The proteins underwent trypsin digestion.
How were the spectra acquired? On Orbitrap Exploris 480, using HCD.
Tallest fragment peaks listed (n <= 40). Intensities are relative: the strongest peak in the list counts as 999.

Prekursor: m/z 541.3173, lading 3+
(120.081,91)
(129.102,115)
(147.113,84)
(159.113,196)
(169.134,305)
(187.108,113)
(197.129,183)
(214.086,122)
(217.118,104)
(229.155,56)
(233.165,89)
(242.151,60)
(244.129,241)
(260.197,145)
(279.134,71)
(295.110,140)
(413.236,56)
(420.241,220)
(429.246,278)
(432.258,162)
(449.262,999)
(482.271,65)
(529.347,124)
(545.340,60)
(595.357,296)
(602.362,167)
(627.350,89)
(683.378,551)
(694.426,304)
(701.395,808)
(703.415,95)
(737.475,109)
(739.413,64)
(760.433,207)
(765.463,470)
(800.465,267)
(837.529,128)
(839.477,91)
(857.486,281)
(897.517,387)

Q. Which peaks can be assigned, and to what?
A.
- 765.463: b_7+
- 694.426: b_6+
- 595.357: b_5+
- 857.486: y_9+
- 429.246: y_9++
- 420.241: y_9-H2O++
- 760.433: y_8+
- 602.362: y_6+
- 432.258: y_4+
- 703.415: y_7+
- 839.477: y_9-H2O+
- 482.271: b_4+
- 545.340: y_5+

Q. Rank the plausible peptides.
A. {"IRPDLVAPGTGIVSAR": "firm, 99%"}

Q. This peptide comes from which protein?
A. S-layer homology domain-containing protein (SAMN02745219_02076, A0A1M6HQC9, Desulfofundulus thermosubterraneus), residues 466 to 481.